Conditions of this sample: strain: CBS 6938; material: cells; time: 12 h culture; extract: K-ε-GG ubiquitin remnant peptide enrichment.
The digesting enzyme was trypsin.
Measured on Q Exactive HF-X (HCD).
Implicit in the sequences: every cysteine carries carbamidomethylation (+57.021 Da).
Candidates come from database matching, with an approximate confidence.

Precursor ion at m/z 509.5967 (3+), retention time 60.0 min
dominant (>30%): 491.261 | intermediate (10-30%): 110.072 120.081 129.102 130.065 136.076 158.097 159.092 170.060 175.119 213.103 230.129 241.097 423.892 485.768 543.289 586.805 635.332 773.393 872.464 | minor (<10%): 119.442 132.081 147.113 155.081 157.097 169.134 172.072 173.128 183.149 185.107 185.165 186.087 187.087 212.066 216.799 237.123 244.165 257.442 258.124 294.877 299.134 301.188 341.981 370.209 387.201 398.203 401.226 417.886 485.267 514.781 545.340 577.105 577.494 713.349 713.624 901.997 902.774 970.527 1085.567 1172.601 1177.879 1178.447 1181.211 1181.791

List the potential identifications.
WAPSGGVVHSFTGPK
Confidence in the match: 0.99

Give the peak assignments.
110.072 = immonium H, 120.081 = immonium F, 129.102 = y1-H2O+, 147.113 = y1+, 159.092 = immonium W, 230.129 = a2+, 244.165 = y2+, 258.124 = b2+, 299.134 = int PSGG, 301.188 = y3+, 387.201 = y7++, 398.203 = int PSGGV, 423.892 = y13+++, 514.781 = y10++, 543.289 = y11++, 586.805 = y12++, 635.332 = y13++, 773.393 = y7+, 872.464 = y8+, 1085.567 = y11+, 1172.601 = y12+